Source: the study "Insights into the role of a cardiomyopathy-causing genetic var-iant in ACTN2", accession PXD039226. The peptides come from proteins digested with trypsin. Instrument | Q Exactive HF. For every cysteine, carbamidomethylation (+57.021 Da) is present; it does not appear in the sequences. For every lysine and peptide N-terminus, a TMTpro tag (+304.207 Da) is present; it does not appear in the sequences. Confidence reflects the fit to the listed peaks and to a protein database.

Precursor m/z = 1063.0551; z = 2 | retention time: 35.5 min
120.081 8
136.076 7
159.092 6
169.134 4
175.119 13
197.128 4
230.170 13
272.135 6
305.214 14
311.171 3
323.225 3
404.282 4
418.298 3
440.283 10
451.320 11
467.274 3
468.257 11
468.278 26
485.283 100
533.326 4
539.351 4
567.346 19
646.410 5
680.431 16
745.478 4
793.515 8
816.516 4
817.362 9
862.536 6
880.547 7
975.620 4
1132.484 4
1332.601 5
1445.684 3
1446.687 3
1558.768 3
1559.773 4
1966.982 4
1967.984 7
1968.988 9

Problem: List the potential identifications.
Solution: YVLLSIWEGCDPVNR
Probability correct: 0.99

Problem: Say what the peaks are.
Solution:
| m/z | ion |
|---|---|
| 175.119 | y1+ |
| 485.283 | y4+ |
| 817.362 | y7+ |
| 1132.484 | y9+ |
| 1332.601 | y11+ |
| 1445.684 | y12+ |
| 1558.768 | y13+ |
| 468.278 | b1+ |
| 567.346 | b2+ |
| 680.431 | b3+ |
| 793.515 | b4+ |
| 880.547 | b5+ |
| 272.135 | y2-NH3+ |
| 467.274 | y4-H2O+ |
| 468.257 | y4-NH3+ |
| 862.536 | b5-H2O+ |
| 975.620 | b6-H2O+ |
| 440.283 | a1+ |
| 539.351 | a2+ |
| 169.134 | internal PV-CO |
| 197.128 | internal PV |
| 311.171 | internal PVN |
| 136.076 | imm. Y |
| 159.092 | imm. W |
| 305.214 | cleaved tag |
| 1446.687 | y12+ iso1 |
| 1559.773 | y13+ iso1 |

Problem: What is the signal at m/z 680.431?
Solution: The peak at m/z 680.431 is b3+: the first 3 residues (YVL), charge 1+.

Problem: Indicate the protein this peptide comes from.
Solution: Prolyl endopeptidase (Prep, Q9QUR6), residues 246 to 260.

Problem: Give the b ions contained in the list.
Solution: b1, b2, b3, b4 and b5.